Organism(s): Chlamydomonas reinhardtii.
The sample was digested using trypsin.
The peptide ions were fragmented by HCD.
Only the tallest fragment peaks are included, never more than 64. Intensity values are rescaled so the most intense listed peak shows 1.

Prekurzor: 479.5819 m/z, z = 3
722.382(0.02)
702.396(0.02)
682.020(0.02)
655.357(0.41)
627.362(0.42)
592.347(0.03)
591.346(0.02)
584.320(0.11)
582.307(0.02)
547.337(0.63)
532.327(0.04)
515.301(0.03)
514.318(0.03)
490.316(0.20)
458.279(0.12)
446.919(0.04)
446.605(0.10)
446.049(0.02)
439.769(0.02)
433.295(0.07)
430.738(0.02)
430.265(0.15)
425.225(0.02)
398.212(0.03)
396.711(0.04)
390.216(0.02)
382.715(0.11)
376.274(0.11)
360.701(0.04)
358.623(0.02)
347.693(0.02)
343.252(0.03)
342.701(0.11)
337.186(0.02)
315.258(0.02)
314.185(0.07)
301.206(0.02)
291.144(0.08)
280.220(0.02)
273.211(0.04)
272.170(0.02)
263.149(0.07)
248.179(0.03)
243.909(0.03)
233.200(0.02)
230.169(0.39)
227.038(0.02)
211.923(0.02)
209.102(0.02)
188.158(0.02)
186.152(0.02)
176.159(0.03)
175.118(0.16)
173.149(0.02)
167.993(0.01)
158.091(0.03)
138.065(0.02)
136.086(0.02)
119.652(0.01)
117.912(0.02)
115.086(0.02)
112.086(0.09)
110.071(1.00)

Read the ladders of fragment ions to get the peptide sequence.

The precursor, m/z 479.5819 with charge state 3+, has neutral mass 1435.724 Da.

The y series is read from the C-terminus and starts from water plus a proton (19.018):
y1 376.274: +357.256 = K(+229.16)
y2 433.295: +57.021 = G
y3 490.316: +57.021 = G
y4 547.337: +57.021 = G
Whole peptide (MH+) minus the last y ion: 889.39 = an unread stretch

Starting from a proton (1.007), the b series reads from the N-terminus:
b1 343.252: +342.245 = L/I with the terminal +229.16
b2 458.279: +115.027 = D
b3 515.301: +57.022 = G

The complement of y 547.337 lies 375.10 from b 515.301: an unread stretch

From these steps alone: (+229.16)-LDG[375.10 Da]GGGK(+229.16). Mass does not tell L from I, so L stands for either.

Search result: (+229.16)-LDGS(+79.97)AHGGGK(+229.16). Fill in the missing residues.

S(+79.97)AH accounts for the 375.10 gap (calc. 375.094).
Total: 1435.723 Da calculated, 1435.724 Da from the precursor.

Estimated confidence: secure, 99%
Ions assigned: 110.071: imm(H), 209.102: internal-AH, 230.169: tag ion, 315.258: a1+, 342.701: y5++, 343.252: b1+, 376.274: y1+, 396.711: b6-H3PO4++, 425.225: b7-H3PO4++, 433.295: y2+, 446.919: p-H3PO4+++, 458.279: b2+, 490.316: y3+, 515.301: b3+, 547.337: y4+, 584.320: b4-H3PO4+, 655.357: b5-H3PO4+